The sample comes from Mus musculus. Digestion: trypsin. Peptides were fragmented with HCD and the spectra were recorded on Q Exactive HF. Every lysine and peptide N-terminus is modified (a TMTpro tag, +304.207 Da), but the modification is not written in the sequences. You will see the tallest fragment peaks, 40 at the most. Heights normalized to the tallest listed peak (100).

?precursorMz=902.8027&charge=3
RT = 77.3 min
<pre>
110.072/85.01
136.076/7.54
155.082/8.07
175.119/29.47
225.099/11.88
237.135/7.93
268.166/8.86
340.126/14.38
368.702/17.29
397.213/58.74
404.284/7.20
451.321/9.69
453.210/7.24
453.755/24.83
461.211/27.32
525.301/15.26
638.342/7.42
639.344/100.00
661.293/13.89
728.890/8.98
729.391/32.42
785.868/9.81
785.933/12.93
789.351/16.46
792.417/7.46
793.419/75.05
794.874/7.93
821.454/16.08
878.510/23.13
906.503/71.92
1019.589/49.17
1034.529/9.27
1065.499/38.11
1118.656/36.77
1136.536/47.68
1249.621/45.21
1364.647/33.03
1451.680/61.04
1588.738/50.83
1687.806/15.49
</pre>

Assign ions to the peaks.
  639.344 b3
  110.072 H immonium
  793.419 b5
  906.503 b6
  1451.680 y14
  1588.738 y15
  1019.589 b7
  1136.536 y11
  1249.621 y12
  1065.499 y10
  1118.656 b8
  1364.647 y13
  729.391 b11^2
  175.119 y1
  461.211 y5
  878.510 a6
  789.351 y8
  821.454 b13^2
  1687.806 y16
  525.301 b2
  340.126 internal HSD
  661.293 y7
  785.933 b12^2
  225.099 internal HS
  785.868 y15-H2O^2
  1034.529 y20^2
  268.166 internal PGL
  155.082 internal PG
  794.874 y15^2
  237.135 internal VH
  136.076 Y immonium
  453.210 internal HSDL

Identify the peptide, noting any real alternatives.
GYNPGLLVHSDLAYLQAEGGGDR, probability 0.99

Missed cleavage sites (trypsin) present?
Zero.

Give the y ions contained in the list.
y1, y5, y7, y8, y10, y11, y12, y13, y14, y15, y16 and y20.

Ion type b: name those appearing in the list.
b2, b3, b5, b6, b7, b8, b11, b12 and b13.